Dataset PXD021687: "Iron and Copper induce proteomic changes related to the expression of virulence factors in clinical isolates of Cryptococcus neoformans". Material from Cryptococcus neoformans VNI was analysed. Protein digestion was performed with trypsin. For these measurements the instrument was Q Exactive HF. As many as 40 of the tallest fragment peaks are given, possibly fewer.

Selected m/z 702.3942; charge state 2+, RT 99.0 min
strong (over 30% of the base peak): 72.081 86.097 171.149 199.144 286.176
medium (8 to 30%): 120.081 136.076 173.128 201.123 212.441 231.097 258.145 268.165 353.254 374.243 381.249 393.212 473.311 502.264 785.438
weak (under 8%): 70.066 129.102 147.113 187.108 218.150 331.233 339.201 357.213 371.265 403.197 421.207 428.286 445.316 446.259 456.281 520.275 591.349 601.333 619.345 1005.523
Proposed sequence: VVSLGYPLEDIAK
Estimated probability: 0.99
Mods: none
Calculated mass: 1402.7708 Da
Mass error: +2.2 ppm
Share of listed intensity explained: 78%
Backbone bonds with an ion: 9 of 12
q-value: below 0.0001
Source protein: Alanine--tRNA ligase (ALA1, J9VWG2)
Protein's organism: Cryptococcus neoformans
Measured neutral mass: 1402.774 Da
What each peak is:
ion	m/z
immonium P	70.066
immonium V	72.081
immonium L/I	86.097
y1-H2O	129.102
immonium Y	136.076
y1	147.113
a2	171.149
VS internal	187.108
b2	199.144
y2-NH3	201.123
y2	218.150
SLG internal	258.145
b3-H2O	268.165
b3	286.176
y3	331.233
VSLG internal	357.213
b4-H2O	381.249
SLGY internal	421.207
a5	428.286
y4	446.259
b5	456.281
a6	591.349
b6-H2O	601.333
b6	619.345
y7	785.438
y9	1005.523